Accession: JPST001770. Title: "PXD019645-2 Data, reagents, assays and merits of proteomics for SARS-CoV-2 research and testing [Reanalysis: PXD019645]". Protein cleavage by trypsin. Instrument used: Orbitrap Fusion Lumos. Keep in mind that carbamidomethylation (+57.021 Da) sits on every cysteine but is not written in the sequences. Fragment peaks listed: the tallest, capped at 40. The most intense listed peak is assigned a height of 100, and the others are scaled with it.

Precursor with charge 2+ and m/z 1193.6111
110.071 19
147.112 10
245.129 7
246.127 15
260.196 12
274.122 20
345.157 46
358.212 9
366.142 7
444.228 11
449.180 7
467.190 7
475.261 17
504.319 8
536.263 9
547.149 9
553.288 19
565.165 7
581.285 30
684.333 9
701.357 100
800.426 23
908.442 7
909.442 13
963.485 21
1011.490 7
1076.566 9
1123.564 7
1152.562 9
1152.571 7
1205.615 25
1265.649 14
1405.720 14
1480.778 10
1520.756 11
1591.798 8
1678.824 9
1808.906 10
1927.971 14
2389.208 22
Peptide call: CIAVHPTQPFILTSSDDMLIK (highly likely, 90%)
Modifications: only the fixed ones
Chemical formula: C106H172N26O32S2
Bond coverage: 8 of 20
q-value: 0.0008
Precursor neutral mass: 2385.208 Da
Order taken from the database: C1-I2, P6-T13, S14-D17, M18-L19
Labelled peaks: 110.071 [imm. H], 147.112 [y1], 246.127 [a2], 260.196 [y2], 274.122 [b2], 345.157 [b3], 358.212 [internal-PFI], 444.228 [b4], 504.319 [y4], 553.288 [a5], 581.285 [b5], 908.442 [y8], 963.485 [y17-17^2+]